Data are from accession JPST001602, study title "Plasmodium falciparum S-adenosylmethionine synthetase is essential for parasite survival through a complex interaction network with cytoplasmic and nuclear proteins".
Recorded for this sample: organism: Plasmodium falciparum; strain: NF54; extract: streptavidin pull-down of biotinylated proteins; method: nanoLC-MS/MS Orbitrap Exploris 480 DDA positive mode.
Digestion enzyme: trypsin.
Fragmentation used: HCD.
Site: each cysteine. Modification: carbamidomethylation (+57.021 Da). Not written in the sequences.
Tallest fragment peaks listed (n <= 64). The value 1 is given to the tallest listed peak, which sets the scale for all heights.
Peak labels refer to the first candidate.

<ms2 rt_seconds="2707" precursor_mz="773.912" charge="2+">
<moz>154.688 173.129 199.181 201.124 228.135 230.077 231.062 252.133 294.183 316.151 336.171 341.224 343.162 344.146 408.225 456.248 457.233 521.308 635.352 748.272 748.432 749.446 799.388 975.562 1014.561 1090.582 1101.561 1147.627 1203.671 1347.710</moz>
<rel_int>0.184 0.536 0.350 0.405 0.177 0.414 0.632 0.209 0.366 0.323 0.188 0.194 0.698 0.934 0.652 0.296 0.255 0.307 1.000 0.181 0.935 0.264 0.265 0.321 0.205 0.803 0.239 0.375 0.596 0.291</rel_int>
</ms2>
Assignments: 294.183 y2 +FK, 408.225 y3 +N, 521.308 y4 +I, 635.352 y5 +N, 748.432 y6 +I, 975.562 y8 +NL, 1090.582 y9 +D, 1203.671 y10 +L, 231.062 b2 +DD, 344.146 b3 +I, 457.233 b4 +L, 799.388 b7 +DNL, 316.151 a3, 228.135 int. NL, 230.077 int. DN, 343.162 int. LDN, 456.248 int. ILDN
Proposed sequence: DDILDNLININFK
Posterior probability: 0.99
PTMs: none
Elemental formula: C69H111N17O23
Matched intensity: 71%
Cleavages seen: 9 of 12
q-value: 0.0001
Measured neutral mass: 1545.809 Da